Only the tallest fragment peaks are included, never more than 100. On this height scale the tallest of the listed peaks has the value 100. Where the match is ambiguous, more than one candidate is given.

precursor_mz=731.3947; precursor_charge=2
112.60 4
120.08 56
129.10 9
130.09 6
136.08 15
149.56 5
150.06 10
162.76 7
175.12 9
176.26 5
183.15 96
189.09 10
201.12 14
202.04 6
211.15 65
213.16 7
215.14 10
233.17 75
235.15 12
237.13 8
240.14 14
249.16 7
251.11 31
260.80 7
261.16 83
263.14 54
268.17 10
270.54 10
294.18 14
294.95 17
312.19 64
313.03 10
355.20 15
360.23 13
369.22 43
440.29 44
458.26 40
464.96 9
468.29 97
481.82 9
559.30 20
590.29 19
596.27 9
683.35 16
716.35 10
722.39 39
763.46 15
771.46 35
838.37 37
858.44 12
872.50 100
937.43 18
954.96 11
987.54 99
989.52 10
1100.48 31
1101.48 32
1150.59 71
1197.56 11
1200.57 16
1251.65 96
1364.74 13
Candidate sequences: {"PLTYN(+0.98)TLVTPWR": "99%"}
Mods: deamidation on N5
Elemental formula: C69H104N16O19
Error: +5.8 ppm
Backbone bonds with an ion: 9 of 11
Organism: Homo sapiens
Neutral mass: 1460.775 Da
Stretches of unproven order: L7-V8, P10-W11
Peak annotations:
136.08	imm Y
175.12	y(1)
183.15	a(2)
201.12	internal VT
211.15	b(2)
215.14	internal LT
294.18	b(3)-H2O
312.19	b(3)
458.26	y(3)
559.30	y(4)
590.29	b(5)
722.39	p-H2O²⁺
771.46	y(6)
872.50	y(7)
987.54	y(8)
1150.59	y(9)
1251.65	y(10)
1364.74	y(11)

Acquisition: Sample origin: Homo sapiens. The sample was digested using trypsin. Acquired with HCD fragmentation.